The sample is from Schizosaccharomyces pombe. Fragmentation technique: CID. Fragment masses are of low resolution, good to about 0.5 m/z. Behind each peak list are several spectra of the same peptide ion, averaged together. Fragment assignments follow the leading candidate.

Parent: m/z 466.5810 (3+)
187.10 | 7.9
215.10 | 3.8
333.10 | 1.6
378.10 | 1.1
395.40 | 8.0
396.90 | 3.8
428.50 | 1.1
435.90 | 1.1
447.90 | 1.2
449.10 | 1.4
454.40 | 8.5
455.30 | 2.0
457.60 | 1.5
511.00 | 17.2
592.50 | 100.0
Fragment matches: y6²⁺ = 396.90 | y7²⁺ = 454.40 | y8²⁺ = 511.00 | y9²⁺ = 592.50 | y9³⁺ = 395.40 | b2 = 215.10 | a2 = 187.10
Assignment: DVYLDQVHRPR (confidence 0.99)
Mods: none
Molecular formula: C61H96N20O18
Calculated mass: 1396.7211 Da
Protein: Ceramide very long chain fatty acid hydroxylase scs7 (scs7, O13846)
Location: 125-135